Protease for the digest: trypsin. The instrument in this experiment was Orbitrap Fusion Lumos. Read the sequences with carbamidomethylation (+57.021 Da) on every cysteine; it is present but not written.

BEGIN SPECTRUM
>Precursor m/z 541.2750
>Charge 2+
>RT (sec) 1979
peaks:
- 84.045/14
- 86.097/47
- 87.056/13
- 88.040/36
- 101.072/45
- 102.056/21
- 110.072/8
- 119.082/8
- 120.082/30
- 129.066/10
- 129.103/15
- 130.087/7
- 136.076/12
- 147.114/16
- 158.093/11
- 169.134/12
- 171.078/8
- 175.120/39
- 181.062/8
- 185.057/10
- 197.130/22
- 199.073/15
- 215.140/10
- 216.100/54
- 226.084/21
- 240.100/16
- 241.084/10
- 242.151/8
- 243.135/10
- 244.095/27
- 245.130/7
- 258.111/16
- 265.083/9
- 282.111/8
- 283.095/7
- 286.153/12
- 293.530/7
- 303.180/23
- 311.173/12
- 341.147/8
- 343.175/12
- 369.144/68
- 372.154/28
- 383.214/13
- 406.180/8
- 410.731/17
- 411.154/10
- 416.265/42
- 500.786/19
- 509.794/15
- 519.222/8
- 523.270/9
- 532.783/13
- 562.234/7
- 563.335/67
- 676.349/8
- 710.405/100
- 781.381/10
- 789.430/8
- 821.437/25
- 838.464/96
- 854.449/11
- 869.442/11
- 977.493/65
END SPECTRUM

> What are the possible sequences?
NEQFFLQR
Assignment confidence: firm

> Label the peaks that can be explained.
y1 (175.12), y2 (303.18), y3 (416.27), y4 (563.34), y5 (710.41), y6 (838.46), b2 (244.10), b3 (372.15), b4 (519.22), y1-NH3 (158.09), y2-NH3 (286.15), y6-NH3 (821.44), b2-H2O (226.08), a1 (87.06), a2 (216.10), internal EQ-H2O (240.10), internal LQ (242.15), internal EQ (258.11), immonium E-H2O (84.05), immonium L/I (86.10), immonium Q (101.07), immonium E (102.06), immonium F (120.08)

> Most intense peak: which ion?
That's y5 at m/z 710.405, in other words the last 5 residues (FFLQR), charge 1+.

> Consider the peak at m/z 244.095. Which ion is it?
m/z 244.095 represents b2, namely the first 2 residues (NE), charge 1+.

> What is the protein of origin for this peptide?
DNA recombination protein RmuC (CTM58_13635, A0A2M8TQ43), residues 214 to 221; number of other genes with the same peptide: 13.

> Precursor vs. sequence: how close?
Since the calculated m/z is 541.2749, the error works out to +0.2 ppm.